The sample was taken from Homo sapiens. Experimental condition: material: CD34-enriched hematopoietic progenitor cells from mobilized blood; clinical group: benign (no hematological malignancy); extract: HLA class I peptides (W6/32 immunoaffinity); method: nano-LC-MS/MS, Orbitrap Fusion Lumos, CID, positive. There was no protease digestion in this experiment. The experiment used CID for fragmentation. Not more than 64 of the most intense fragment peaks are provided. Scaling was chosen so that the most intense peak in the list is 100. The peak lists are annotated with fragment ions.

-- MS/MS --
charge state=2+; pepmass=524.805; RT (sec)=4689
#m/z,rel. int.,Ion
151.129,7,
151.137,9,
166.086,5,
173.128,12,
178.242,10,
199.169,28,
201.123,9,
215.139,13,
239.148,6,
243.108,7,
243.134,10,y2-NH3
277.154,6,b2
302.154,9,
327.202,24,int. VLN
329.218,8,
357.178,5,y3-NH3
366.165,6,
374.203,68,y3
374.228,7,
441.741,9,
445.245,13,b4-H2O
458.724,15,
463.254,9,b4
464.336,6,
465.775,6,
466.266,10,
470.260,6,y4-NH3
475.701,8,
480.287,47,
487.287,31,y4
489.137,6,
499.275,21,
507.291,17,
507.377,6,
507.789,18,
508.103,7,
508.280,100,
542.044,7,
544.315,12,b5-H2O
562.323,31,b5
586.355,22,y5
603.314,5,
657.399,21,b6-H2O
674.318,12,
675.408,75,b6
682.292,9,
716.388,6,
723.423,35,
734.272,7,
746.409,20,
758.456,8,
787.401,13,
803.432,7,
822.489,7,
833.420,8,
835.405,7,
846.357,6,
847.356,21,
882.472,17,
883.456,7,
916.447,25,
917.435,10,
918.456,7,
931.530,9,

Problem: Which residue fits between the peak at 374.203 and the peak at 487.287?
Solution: Gap of 113.084 observed, consistent with residue mass 113.084 for leucine or isoleucine (L/I).

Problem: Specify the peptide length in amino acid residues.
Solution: Its length is 9 residues.

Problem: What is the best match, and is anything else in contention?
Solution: YLSVVLNQL
Estimated probability: 0.99
Other contenders: none

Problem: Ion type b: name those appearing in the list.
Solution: b2, b4, b5 and b6.

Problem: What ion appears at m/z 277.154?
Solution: At m/z 277.154: b2, corresponding to the first 2 residues (YL), charge 1+.